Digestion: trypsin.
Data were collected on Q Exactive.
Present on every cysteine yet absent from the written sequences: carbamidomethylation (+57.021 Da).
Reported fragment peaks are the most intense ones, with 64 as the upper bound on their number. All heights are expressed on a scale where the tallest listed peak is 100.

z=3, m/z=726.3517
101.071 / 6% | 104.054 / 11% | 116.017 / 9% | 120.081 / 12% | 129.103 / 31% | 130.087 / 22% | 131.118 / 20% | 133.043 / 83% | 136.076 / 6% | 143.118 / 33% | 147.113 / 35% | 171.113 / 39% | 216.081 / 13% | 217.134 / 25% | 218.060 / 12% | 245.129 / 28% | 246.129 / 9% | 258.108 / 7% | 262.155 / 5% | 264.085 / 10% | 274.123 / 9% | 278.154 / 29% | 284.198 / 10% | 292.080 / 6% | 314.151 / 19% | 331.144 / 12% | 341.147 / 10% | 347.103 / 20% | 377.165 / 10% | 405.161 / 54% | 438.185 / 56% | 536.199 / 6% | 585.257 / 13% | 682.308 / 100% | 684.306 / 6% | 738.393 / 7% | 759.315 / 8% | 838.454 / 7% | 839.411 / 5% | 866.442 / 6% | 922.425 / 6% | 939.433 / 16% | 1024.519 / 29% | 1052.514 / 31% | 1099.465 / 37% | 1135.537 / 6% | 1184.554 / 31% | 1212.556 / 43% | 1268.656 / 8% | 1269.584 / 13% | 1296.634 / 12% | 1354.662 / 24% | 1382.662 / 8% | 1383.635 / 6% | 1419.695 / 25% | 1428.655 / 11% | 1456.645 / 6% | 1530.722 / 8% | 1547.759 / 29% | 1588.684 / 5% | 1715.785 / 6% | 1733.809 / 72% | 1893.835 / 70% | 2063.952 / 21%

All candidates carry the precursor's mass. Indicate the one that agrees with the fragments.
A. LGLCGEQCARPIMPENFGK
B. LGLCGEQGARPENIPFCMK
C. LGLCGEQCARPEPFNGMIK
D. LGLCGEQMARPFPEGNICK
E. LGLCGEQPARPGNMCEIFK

LGLCGEQGARPENIPFCMK, candidate B. b and y ions with a match: 8 for A, 14 for B, 8 for C, 8 for D and 8 for E.

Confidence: firm, 99%
Ion assignments: 101.07 Q immonium; 104.05 M immonium; 120.08 F immonium; 129.10 y1-H2O; 130.09 y1-NH3; 133.04 C(cam) immonium; 143.12 a2; 147.11 y1; 171.11 b2; 217.13 PF-CO internal; 218.06 CG internal; 245.13 PF internal; 246.13 LC-CO internal; 258.11 EQ internal; 264.09 CM-CO internal; 274.12 LC internal; 278.15 y2; 284.20 b3; 292.08 CM internal; 331.14 GLC internal; 341.15 PEN internal; 347.10 CGE internal; 405.16 PFC internal; 438.19 y3; 536.20 PFCM internal; 585.26 y4; 682.31 y5; 1135.54 y9; 1354.66 a13; 1382.66 b13; 1419.70 y12; 1530.72 y13-NH3; 1547.76 y13; 1733.81 y15; 1893.84 y16; 2063.95 y18